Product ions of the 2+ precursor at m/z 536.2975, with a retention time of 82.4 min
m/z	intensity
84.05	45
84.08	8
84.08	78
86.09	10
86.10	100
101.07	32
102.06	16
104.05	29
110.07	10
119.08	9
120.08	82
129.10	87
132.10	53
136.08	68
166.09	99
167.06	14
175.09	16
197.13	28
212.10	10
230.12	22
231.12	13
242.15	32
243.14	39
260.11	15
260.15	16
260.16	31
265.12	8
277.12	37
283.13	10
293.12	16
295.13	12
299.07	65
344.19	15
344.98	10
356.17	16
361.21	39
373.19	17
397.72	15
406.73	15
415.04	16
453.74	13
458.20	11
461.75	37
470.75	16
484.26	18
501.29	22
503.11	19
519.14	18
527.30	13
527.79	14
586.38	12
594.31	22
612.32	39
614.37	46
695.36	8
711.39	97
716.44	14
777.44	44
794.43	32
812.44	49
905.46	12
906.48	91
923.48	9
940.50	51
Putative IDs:
#1 [Gln->pyro-Glu]-QLMKQVTQL | 0.99
Monoisotopic mass: 1070.5794 Da
Error: +1.0 ppm
Matched intensity: 53%
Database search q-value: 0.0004
Protein match: Eukaryotic translation initiation factor 4 gamma 1 (EIF4G1, Q04637)
Location: 778-786
Measured neutral mass: 1070.580 Da
Peak labels:
132.10 → y1
260.16 → y2
361.21 → y3
716.44 → y6
356.17 → b3
484.26 → b4
612.32 → b5
711.39 → b6
812.44 → b7
406.73 → b7^2
940.50 → b8
470.75 → b8^2
242.15 → y2-H2O
243.14 → y2-NH3
344.19 → y3-NH3
594.31 → b5-H2O
794.43 → b7-H2O
397.72 → b7-H2O^2
923.48 → b8-NH3
461.75 → b8-H2O^2
84.05 → a1
197.13 → a2
527.30 → p-H2O^2
527.79 → p-NH3^2
212.10 → int(TQ-H2O)
230.12 → int(TQ)
260.15 → int(MK)
501.29 → int(LMKQ)
84.08 → immonium K-NH3
86.10 → immonium L/I
101.07 → immonium Q
104.05 → immonium M

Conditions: organism=Homo sapiens. Conditions of this sample: run type: fraction series; strain: SK-N-MC expressing HLA-A*02:01; material: cells; health: Ewing sarcoma; treatment: interferon gamma; dose: 100 IU/mL; time: 24 h; extract: HLA class I peptides (bb7.2 immunoprecipitation); fraction: 8. No digest: the peptides were measured without adding a protease. Instrument: Orbitrap Fusion, HCD.